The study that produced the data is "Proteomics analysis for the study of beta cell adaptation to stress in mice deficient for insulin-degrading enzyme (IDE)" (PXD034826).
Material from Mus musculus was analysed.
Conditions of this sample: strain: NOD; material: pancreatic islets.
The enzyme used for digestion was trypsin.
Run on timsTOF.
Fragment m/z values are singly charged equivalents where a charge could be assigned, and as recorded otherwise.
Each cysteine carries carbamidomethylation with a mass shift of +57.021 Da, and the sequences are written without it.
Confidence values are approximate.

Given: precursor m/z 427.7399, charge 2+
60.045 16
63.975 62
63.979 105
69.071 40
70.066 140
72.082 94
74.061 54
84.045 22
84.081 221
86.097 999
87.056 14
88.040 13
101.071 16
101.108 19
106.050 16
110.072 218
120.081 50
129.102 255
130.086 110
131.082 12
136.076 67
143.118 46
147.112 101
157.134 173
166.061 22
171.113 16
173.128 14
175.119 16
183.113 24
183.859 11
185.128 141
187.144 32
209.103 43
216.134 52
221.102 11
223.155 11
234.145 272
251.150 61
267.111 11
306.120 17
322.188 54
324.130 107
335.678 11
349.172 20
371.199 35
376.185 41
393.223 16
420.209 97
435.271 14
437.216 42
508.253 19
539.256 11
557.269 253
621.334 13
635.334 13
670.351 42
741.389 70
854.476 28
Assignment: IAIHADSK
Est. probability: 99%
Not ruled out: none
Modifications: none | Elemental formula: C37H63N11O12 | Measured neutral mass: 853.465 Da | Cleavage: one end was not made by the enzyme | Residues the ladder does not order: none
Fragment matches:
imm. S 60.045
imm. K-NH3 84.081
imm. L/I 86.097
imm. D 88.040
imm. K 101.108
imm. H 110.072
y(1)-H2O 129.102
y(1)-NH3 130.086
y(1) 147.112
a(2) 157.134
b(2) 185.128
internal HA 209.103
y(2)-H2O 216.134
internal IH-CO 223.155
y(2) 234.145
internal IH 251.150
internal AIH 322.188
internal HAD 324.130
y(6)++ 335.678
y(3) 349.172
y(7)++ 371.199
internal AIHA 393.223
y(4) 420.209
b(4) 435.271
internal IHAD 437.216
y(5)-H2O 539.256
y(5) 557.269
b(6) 621.334
y(6) 670.351
y(7) 741.389
parent 854.476